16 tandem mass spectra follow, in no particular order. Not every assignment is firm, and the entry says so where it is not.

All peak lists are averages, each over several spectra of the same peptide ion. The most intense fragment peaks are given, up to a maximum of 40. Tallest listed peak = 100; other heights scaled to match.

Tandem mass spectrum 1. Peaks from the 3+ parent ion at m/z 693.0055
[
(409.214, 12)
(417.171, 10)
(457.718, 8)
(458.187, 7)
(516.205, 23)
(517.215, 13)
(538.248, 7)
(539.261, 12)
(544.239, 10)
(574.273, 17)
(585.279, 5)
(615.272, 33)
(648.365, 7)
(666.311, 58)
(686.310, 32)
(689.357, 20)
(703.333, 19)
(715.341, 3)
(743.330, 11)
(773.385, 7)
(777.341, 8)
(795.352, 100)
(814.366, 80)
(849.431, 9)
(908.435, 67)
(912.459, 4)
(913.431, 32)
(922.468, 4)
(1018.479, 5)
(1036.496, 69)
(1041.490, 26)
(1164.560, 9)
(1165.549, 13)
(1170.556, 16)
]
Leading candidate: APTDMVAQVQQLEQEAYR (99%)
Backbone bonds with an ion: 10 of 17
Residues the ladder does not order: A1-M5, Q14-E15, A16-R18
Peak annotations: 409.214 = y3, 666.311 = y5, 795.352 = y6, 908.435 = y7, 1036.496 = y8, 516.205 = b5, 615.272 = b6, 686.310 = b7, 814.366 = b8, 913.431 = b9, 1041.490 = b10, 777.341 = y6-H2O, 1018.479 = y8-H2O, 417.171 = DMVA internal, 458.187 = EQEA internal, 544.239 = PTDMV internal, 517.215 = b5 iso1

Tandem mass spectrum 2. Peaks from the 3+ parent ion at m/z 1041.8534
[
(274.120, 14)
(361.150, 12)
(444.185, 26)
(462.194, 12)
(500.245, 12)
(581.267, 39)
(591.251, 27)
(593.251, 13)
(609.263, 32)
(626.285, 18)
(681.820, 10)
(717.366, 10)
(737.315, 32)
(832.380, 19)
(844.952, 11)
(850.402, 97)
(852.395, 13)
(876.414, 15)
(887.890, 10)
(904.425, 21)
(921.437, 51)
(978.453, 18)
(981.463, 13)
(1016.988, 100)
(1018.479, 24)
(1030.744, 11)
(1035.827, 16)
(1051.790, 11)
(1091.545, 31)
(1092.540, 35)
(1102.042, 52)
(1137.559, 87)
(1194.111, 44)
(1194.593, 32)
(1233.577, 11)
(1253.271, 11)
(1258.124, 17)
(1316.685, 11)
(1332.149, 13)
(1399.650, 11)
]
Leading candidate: C(cam)LSTFQIAGLPTNVDFLQELASHSAFEK (90%)
Backbone bonds with an ion: 10 of 27
Residues the ladder does not order: C1-L2, P11-L20, A21-K28
Peak annotations: 876.414 = y8, 1016.988 = y18++, 1102.042 = y20++, 1137.559 = y21++, 1194.111 = y22++, 1258.124 = y23++, 274.120 = b2, 361.150 = b3, 462.194 = b4, 609.263 = b5, 737.315 = b6, 850.402 = b7, 921.437 = b8, 978.453 = b9, 1091.545 = b10, 852.395 = y15-NH3++, 444.185 = b4-H2O, 591.251 = b5-H2O, 832.380 = b7-H2O, 904.425 = b8-NH3, 581.267 = a5, 1035.827 = parent-H2O+++, 1092.540 = b10 iso1, 1194.593 = y22++ iso1

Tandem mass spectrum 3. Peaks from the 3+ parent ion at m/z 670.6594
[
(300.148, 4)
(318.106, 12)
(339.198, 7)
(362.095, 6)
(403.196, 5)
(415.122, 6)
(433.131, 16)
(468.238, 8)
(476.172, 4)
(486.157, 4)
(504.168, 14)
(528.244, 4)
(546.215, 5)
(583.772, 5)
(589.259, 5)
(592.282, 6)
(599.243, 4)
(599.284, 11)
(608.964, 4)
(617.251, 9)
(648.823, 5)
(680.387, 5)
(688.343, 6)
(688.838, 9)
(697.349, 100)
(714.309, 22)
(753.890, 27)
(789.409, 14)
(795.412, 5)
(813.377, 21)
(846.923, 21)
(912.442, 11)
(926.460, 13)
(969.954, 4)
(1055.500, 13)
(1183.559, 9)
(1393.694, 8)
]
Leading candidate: ADMDALPLQELVDWEHK (99%)
Backbone bonds with an ion: 12 of 16
Residues the ladder does not order: V12-D13, W14-K17
Peak annotations: 599.284 = y4, 300.148 = y4++, 813.377 = y6, 926.460 = y7, 1055.500 = y8, 1183.559 = y9, 592.282 = y9++, 648.823 = y10++, 1393.694 = y11, 697.349 = y11++, 753.890 = y12++, 789.409 = y13++, 846.923 = y14++, 912.442 = y15++, 969.954 = y16++, 318.106 = b3, 433.131 = b4, 504.168 = b5, 617.251 = b6, 714.309 = b7, 583.772 = y9-NH3++, 688.343 = y11-H2O++, 688.838 = y11-NH3++, 415.122 = b4-H2O, 486.157 = b5-H2O, 599.243 = b6-H2O, 476.172 = a5, 589.259 = a6, 339.198 = PLQ internal, 362.095 = DMD internal, 468.238 = PLQE internal, 680.387 = PLQELV internal

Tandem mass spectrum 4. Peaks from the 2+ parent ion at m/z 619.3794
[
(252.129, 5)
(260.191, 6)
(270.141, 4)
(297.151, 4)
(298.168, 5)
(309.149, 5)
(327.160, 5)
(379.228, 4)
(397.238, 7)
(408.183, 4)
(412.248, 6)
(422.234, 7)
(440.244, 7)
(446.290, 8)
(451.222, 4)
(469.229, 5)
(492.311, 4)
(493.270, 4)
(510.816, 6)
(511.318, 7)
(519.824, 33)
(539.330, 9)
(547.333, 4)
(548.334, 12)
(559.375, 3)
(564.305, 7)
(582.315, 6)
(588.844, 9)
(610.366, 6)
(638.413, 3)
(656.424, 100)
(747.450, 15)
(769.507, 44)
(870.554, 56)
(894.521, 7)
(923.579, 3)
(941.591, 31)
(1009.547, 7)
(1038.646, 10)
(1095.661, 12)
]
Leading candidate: AAGPATLPLSVLK (99%)
Backbone bonds with an ion: 9 of 12
Residues the ladder does not order: S10-V11, L12-K13
Peak annotations: 260.191 = y2, 446.290 = y4, 559.375 = y5, 656.424 = y6, 769.507 = y7, 870.554 = y8, 941.591 = y9, 1038.646 = y10, 519.824 = y10++, 1095.661 = y11, 548.334 = y11++, 297.151 = b4, 469.229 = b6, 582.315 = b7, 638.413 = y6-H2O, 923.579 = y9-H2O, 510.816 = y10-H2O++, 539.330 = y11-H2O++, 451.222 = b6-H2O, 564.305 = b7-H2O, 610.366 = parent-H2O++, 252.129 = PAT-H2O internal, 270.141 = PAT internal, 298.168 = PLS internal, 327.160 = GPAT internal, 397.238 = PLSV internal, 511.318 = y10-H2O++ iso1

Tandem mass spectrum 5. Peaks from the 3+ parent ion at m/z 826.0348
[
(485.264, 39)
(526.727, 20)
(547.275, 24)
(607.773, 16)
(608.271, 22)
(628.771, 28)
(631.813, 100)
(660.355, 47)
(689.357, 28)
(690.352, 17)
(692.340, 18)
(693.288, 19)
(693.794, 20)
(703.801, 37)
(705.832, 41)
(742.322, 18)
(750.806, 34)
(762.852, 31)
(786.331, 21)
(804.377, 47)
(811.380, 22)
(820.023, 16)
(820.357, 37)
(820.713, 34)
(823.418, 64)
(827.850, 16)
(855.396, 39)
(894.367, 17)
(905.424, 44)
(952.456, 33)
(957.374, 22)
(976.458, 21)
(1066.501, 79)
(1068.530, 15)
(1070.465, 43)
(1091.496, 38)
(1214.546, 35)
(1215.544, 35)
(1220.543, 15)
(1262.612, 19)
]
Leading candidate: ARPEDGDESIWEDATDGFSPGPK (90%)
Backbone bonds with an ion: 9 of 22
Residues the ladder does not order: A1-S9, G17-F18, S19-K23
Peak annotations: 485.264 = y5, 689.357 = y7, 804.377 = y8, 905.424 = y9, 976.458 = y10, 1091.496 = y11, 1220.543 = y12, 703.801 = y13++, 957.374 = b9, 1070.465 = b10, 628.771 = b11++, 693.288 = b12++, 750.806 = b13++, 786.331 = b14++, 894.367 = b16++, 608.271 = b6-H2O, 526.727 = b10-H2O++, 827.850 = b15-H2O++, 820.023 = parent-H2O+++, 820.357 = parent-NH3+++, 690.352 = y7 iso1, 693.794 = b12++ iso1

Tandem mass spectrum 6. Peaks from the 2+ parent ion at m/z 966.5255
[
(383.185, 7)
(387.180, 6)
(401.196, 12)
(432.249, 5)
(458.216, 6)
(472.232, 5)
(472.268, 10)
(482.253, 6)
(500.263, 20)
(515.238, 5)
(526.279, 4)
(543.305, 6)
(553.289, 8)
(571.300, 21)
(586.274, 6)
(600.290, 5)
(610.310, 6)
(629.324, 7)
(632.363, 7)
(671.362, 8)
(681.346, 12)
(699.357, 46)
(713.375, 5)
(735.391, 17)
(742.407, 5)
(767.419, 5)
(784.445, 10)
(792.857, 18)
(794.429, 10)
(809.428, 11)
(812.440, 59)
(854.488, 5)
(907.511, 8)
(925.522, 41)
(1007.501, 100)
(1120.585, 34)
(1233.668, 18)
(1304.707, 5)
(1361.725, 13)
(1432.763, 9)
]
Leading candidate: ALSEVAGALLPYDSLSAVR (99%)
Backbone bonds with an ion: 9 of 18
Residues the ladder does not order: A1-E4, P11-D13, S14-L15, S16-R19
Peak annotations: 432.249 = y4, 632.363 = y6, 1007.501 = y9, 1120.585 = y10, 1233.668 = y11, 1304.707 = y12, 1361.725 = y13, 1432.763 = y14, 401.196 = b4, 500.263 = b5, 571.300 = b6, 699.357 = b8, 812.440 = b9, 925.522 = b10, 383.185 = b4-H2O, 482.253 = b5-H2O, 553.289 = b6-H2O, 610.310 = b7-H2O, 681.346 = b8-H2O, 794.429 = b9-H2O, 907.511 = b10-H2O, 472.268 = a5, 543.305 = a6, 671.362 = a8, 784.445 = a9, 387.180 = SEVA internal

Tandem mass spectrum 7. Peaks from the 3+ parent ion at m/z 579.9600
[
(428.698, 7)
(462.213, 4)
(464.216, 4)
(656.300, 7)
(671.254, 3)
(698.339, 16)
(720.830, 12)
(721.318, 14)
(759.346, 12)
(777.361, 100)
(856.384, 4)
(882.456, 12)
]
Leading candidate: AILEDRPSPPAEEDAK (90%)
Backbone bonds with an ion: 6 of 15
Residues the ladder does not order: A1-I2, D5-S8, P10-E12, E13-K16
Peak annotations: 462.213 = y4, 759.346 = y7, 856.384 = y8, 428.698 = y8++, 656.300 = y12++, 720.830 = y13++, 777.361 = y14++, 882.456 = b8

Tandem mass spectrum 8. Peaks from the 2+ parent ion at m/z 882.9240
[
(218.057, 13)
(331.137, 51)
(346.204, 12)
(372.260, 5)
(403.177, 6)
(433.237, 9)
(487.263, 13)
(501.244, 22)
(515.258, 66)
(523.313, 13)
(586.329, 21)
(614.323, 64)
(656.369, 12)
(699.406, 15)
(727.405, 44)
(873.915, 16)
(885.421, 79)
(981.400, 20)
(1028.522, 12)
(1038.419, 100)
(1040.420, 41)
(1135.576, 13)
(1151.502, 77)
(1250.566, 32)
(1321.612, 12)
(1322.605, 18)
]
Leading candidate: C(cam)GILAVLGC(cam)SDWSQAK (99%)
Backbone bonds with an ion: 9 of 15
Residues the ladder does not order: C1-G2, C9-W12, Q14-K16
Peak annotations: 346.204 = y3, 433.237 = y4, 981.400 = y8, 1038.419 = y9, 1151.502 = y10, 1250.566 = y11, 1321.612 = y12, 218.057 = b2, 331.137 = b3, 515.258 = b5, 614.323 = b6, 727.405 = b7, 487.263 = a5, 586.329 = a6, 699.406 = a7, 873.915 = parent-H2O++, 1322.605 = y12 iso1

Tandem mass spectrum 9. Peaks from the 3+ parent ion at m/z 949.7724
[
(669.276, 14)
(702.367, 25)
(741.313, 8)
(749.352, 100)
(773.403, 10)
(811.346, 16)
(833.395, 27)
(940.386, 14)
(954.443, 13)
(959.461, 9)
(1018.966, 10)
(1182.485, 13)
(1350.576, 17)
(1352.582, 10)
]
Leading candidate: AEDAPNAAAEGGQPAPPEGSADAAPSATAGAK (90%)
Backbone bonds with an ion: 8 of 31
Residues the ladder does not order: A1-A7, G11-Q13, P14-A15, P16-A21, D22-A23, P25-K32
Peak annotations: 702.367 = y8, 773.403 = y9, 959.461 = y11, 749.352 = y17++, 833.395 = y19++, 954.443 = y22++, 1018.966 = y23++, 669.276 = b7, 811.346 = b9, 940.386 = b10, 1182.485 = b13, 1350.576 = b15

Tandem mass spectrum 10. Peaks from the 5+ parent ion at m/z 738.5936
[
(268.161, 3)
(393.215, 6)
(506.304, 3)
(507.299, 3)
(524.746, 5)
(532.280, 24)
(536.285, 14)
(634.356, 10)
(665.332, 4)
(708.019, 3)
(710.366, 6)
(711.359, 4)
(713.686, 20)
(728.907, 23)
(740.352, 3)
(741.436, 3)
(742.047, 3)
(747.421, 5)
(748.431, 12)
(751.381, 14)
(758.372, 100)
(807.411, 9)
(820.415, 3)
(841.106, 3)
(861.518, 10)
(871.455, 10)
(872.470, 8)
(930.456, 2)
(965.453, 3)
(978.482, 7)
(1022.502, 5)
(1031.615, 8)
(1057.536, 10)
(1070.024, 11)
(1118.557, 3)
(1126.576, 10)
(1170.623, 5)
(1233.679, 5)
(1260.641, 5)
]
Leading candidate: AAHLLQADGTIPIHHAGASYNLPAVIWLPEPYPR (90%)
Backbone bonds with an ion: 13 of 33
Residues the ladder does not order: A1-L4, A7-D8, G9-T10, I11-N21, P23-A24, P29-E30, P31-R34
Peak annotations: 532.280 = y4, 758.372 = y6, 871.455 = y7, 1057.536 = y8, 1170.623 = y9, 393.215 = b4, 506.304 = b5, 634.356 = b6, 820.415 = b8, 978.482 = b10, 1070.024 = b21++, 713.686 = b21+++, 1126.576 = b22++, 751.381 = b22+++, 807.411 = b24+++, 740.352 = y6-H2O, 711.359 = b14-NH3++, 268.161 = PAV internal, 872.470 = y7 iso1

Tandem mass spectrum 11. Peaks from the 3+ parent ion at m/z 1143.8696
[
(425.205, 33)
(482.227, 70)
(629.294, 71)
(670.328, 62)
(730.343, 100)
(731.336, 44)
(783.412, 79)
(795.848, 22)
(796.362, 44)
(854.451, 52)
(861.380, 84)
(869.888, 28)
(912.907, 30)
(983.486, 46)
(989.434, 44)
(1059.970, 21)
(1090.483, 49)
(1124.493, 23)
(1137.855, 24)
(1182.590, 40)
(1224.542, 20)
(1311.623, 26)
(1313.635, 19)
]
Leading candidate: AALVADEIAEQAEFFSFGTNDLTQMTFGYSR (99%)
Backbone bonds with an ion: 15 of 30
Residues the ladder does not order: A1-E7, Q11-A12, S16-F17, G18-L22, Y29-R31
Peak annotations: 425.205 = y3, 482.227 = y4, 629.294 = y5, 730.343 = y6, 861.380 = y7, 989.434 = y8, 1090.483 = y9, 795.848 = y14++, 912.907 = y16++, 1059.970 = y18++, 1124.493 = y19++, 670.328 = b7, 783.412 = b8, 854.451 = b9, 983.486 = b10, 1182.590 = b12, 1311.623 = b13, 1137.855 = parent-H2O+++, 731.336 = y6 iso1

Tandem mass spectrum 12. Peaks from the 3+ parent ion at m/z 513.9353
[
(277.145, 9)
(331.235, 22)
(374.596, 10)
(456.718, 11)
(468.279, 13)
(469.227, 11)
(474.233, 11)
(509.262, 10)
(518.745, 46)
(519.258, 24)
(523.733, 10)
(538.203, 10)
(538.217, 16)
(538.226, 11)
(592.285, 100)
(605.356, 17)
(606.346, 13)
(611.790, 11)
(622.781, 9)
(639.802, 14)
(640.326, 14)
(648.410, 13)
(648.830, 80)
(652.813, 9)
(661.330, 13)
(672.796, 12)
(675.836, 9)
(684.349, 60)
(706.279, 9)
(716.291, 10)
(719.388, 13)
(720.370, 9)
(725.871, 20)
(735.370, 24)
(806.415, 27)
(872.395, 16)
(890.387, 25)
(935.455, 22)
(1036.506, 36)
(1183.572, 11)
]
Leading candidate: ATALFTESNHHLAK (99%)
Backbone bonds with an ion: 9 of 13
Residues the ladder does not order: A1-T2, T6-E7, L12-K14
Peak annotations: 331.235 = y3, 468.279 = y4, 605.356 = y5, 719.388 = y6, 806.415 = y7, 1036.506 = y9, 518.745 = y9++, 1183.572 = y10, 592.285 = y10++, 648.830 = y11++, 684.349 = y12++, 935.455 = b9, 640.326 = y11-NH3++, 675.836 = y12-NH3++, 725.871 = y13-H2O++, 652.813 = b12-H2O++

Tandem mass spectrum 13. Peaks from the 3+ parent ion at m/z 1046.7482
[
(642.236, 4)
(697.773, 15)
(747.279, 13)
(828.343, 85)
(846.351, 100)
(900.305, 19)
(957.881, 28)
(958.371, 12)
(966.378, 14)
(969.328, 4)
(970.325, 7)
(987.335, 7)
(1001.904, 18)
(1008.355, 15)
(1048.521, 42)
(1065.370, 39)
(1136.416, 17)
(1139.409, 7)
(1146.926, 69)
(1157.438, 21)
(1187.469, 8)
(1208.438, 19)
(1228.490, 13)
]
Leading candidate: AASWDESVPEDGGDAEESVAAGDDEDEEEK (60%); or something unlisted (40%)
Peak annotations: 1008.355 = y8, 1065.370 = y9, 1136.416 = y10, 1146.926 = y22++, 747.279 = b7, 846.351 = b8, 1187.469 = b11, 828.343 = b8-H2O

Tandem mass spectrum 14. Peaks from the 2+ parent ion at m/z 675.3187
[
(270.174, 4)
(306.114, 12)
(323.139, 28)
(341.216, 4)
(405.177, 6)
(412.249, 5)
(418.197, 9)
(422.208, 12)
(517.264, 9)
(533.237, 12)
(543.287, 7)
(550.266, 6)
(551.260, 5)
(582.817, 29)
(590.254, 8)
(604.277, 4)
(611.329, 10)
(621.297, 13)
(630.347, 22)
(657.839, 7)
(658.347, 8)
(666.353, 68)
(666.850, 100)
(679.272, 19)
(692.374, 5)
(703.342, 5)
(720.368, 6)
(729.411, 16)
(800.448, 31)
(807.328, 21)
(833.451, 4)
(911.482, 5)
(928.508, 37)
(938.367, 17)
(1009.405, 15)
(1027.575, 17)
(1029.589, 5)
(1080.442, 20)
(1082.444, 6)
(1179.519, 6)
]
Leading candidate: AVVAAMQGEC(cam)SAR (99%)
Backbone bonds with an ion: 6 of 12
Residues the ladder does not order: A1-V2, G8-R13
Peak annotations: 679.272 = y6, 807.328 = y7, 938.367 = y8, 1009.405 = y9, 1080.442 = y10, 1179.519 = y11, 590.254 = y11++, 270.174 = b3, 341.216 = b4, 412.249 = b5, 543.287 = b6

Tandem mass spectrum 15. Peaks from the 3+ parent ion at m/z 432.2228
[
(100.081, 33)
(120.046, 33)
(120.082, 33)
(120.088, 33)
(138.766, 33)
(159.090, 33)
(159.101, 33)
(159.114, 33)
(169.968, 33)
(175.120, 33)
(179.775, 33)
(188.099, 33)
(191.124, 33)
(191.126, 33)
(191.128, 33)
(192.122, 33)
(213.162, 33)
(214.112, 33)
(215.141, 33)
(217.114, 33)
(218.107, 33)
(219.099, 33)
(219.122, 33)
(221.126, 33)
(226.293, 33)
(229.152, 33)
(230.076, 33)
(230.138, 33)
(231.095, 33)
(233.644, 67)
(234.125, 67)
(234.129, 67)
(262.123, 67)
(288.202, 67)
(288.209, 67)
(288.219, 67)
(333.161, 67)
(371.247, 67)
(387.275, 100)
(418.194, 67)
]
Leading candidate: AFNFADNQVLR (90%)
Backbone bonds with an ion: 4 of 10
Residues the ladder does not order: A1-N3, F4-Q8
Peak annotations: 175.120 = y1, 288.202 = y2, 387.275 = y3, 333.161 = b3, 191.124 = a2, 120.082 = F immonium

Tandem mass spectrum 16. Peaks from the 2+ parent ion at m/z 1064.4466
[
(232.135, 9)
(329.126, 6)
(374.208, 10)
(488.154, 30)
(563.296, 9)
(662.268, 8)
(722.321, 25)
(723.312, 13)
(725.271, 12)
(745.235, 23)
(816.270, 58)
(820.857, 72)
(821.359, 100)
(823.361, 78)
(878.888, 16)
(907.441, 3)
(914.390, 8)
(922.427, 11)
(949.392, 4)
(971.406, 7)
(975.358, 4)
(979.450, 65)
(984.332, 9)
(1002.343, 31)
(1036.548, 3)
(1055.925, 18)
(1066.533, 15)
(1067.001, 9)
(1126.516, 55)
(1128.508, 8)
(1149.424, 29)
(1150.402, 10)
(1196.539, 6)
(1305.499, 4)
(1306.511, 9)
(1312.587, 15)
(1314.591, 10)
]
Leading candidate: DADADPC(cam)AWFGVTC(cam)STAAGR (99%)
Backbone bonds with an ion: 11 of 19
Residues the ladder does not order: D1-A2, D3-D5, P6-C7, C14-T16, G19-R20
Peak annotations: 232.135 = y2, 374.208 = y4, 722.321 = y7, 823.361 = y8, 922.427 = y9, 979.450 = y10, 1126.516 = y11, 1312.587 = y12, 820.857 = y15++, 971.406 = y18++, 488.154 = b5, 745.235 = b7, 816.270 = b8, 1002.343 = b9, 1149.424 = b10, 1305.499 = b12, 984.332 = b9-H2O, 1055.925 = parent-NH3++, 329.126 = PC(cam)A internal, 662.268 = PC(cam)AWF internal, 821.359 = y15++ iso1

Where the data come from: Sample origin: Zea mays. Fragmented using CID.